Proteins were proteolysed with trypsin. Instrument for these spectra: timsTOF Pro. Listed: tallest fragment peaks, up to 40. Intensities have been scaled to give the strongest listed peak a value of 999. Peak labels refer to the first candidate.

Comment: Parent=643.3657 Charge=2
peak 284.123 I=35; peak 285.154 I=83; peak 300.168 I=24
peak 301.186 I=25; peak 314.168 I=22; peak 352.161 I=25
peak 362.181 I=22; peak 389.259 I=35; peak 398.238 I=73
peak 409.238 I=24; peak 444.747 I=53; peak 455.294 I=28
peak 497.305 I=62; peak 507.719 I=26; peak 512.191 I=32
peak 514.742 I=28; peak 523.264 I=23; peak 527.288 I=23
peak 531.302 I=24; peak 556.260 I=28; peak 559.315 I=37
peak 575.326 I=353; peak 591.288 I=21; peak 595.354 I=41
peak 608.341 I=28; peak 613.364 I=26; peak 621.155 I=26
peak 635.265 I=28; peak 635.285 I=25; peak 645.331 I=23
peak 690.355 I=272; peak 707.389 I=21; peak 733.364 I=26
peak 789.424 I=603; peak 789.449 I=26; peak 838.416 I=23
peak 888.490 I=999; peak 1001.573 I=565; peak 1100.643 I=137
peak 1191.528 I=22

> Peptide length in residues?
It has 11 residues.

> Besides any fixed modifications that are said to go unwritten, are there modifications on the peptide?
Modifications to report: none.

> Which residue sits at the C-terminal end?
Arginine, R.

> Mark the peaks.
| m/z | ion |
|---|---|
| 285.154 | b3 |
| 300.168 | int(WL) |
| 314.168 | int(VVD) |
| 398.238 | b4 |
| 444.747 | y7++ |
| 497.305 | b5 |
| 575.326 | y4 |
| 690.355 | y5 |
| 789.424 | y6 |
| 888.490 | y7 |
| 1001.573 | y8 |
| 1100.643 | y9 |

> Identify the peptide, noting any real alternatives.
1) ANVIVVDWLTR	99%

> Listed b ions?
b3, b4 and b5.